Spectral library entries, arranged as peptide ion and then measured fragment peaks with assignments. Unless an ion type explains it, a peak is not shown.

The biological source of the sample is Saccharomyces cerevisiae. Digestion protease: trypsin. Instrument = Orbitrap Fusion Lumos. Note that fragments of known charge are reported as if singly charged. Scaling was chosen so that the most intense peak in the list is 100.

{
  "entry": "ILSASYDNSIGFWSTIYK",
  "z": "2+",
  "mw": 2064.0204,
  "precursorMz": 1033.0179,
  "Mz": [199.180, 201.123, 227.175, 228.097, 246.109, 296.197, 310.176, 314.207, 357.155, 366.129, 367.234, 375.169, 423.261, 524.309, 611.341, 797.421, 944.489, 1001.509, 1114.594, 1201.626, 1315.670, 1430.697, 1593.761, 1680.795, 1751.822, 1838.863],
  "abundance": [40, 13, 35, 6, 9, 22, 25, 17, 6, 6, 7, 6, 13, 14, 41, 43, 13, 100, 34, 30, 37, 47, 31, 33, 8, 28],
  "assignment": ["a2", "internal LS", "b2", "internal SAS-H2O", "internal SAS", "b3-H2O", "y2", "b3", "internal WST-H2O", "internal SYD", "b4-H2O", "internal WST", "y3", "y4", "y5", "y6", "y7", "y8", "y9", "y10", "y11", "y12", "y13", "y14", "y15", "y16"]
}
ID confidence: 99%

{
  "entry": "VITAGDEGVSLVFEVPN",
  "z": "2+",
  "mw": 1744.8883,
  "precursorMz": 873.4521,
  "Mz": [185.165, 212.103, 213.087, 213.160, 230.114, 329.182, 345.141, 367.235, 376.188, 458.224, 475.254, 686.336, 725.348, 743.357, 824.414, 842.426, 911.448, 929.459, 1024.532, 1042.543, 1123.597, 1141.611, 1417.720],
  "abundance": [3, 14, 10, 3, 100, 6, 2, 2, 3, 2, 2, 2, 2, 5, 3, 7, 12, 8, 10, 7, 3, 8, 2],
  "assignment": ["a2", "y2-H2O", "y2-NH3", "b2", "y2", "y3", "internal TAGD", "b4-H2O", "internal VFE", "y4", "internal VFEV", "b7", "b8-H2O", "b8", "b9-H2O", "b9", "b10-H2O", "b10", "b11-H2O", "b11", "b12-H2O", "b12", "b14"]
}
ID confidence: 99%

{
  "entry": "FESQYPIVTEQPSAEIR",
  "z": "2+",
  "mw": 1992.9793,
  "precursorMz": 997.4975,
  "Mz": [183.149, 211.144, 216.098, 249.124, 277.118, 288.202, 310.213, 346.141, 364.151, 379.163, 474.199, 492.209, 627.279, 655.273, 655.338, 670.364, 672.369, 751.895, 783.398, 800.427, 929.470, 1030.518, 1129.586, 1242.669, 1321.707, 1322.686, 1339.723, 1502.785],
  "abundance": [3, 2, 7, 4, 12, 3, 2, 1, 3, 3, 3, 2, 2, 4, 2, 1, 12, 2, 2, 6, 7, 22, 16, 5, 2, 2, 100, 13],
  "assignment": ["internal PI-CO", "internal PI", "internal SQ", "a2", "b2", "y2", "internal PIV", "b3-H2O", "b3", "internal SQY", "b4-H2O", "b4", "a5", "b5", "y6-NH3", "y12^2", "y6", "y13^2", "y7-NH3", "y7", "y8", "y9", "y10", "y11", "y12-H2O", "y12-NH3", "y12", "y13"]
}
ID confidence: 99%